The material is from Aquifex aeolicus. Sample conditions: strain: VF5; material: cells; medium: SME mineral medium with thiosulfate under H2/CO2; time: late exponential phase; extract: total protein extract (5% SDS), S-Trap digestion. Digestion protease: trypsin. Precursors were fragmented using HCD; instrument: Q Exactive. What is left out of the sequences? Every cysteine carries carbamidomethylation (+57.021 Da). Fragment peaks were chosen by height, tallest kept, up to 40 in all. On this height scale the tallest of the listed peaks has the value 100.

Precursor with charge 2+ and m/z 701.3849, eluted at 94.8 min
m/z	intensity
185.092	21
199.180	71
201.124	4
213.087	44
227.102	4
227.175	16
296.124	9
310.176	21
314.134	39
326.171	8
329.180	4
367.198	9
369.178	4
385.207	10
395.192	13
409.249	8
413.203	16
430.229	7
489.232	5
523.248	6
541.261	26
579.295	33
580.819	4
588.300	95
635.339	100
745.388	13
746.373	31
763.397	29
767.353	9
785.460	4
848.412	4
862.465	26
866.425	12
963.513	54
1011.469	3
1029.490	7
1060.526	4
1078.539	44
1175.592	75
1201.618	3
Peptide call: LIPDTVQPEVYK
Posterior probability: 99%
Modifications: none
Formula: C65H104N14O20
Monoisotopic mass: 1400.7551 Da
Matched intensity: 89%
Backbone bonds with an ion: 7 of 11
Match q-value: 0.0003
Organism: Aquifex aeolicus
Termini: one end was not made by the enzyme
Fragment ions:
185.09: PD-CO internal
199.18: a2
201.12: TV internal
213.09: PD internal
227.10: PE internal
227.18: b2
296.12: PDT-H2O internal
310.18: y2
314.13: PDT internal
326.17: IPD internal
329.18: TVQ internal
413.20: PDTV internal
489.23: PEVY internal
541.26: PDTVQ internal
579.30: y10-H2O^2
588.30: y10^2
635.34: y5
745.39: y6-H2O
746.37: y6-NH3
763.40: y6
862.47: y7
963.51: y8
1060.53: y9-H2O
1078.54: y9
1175.59: y10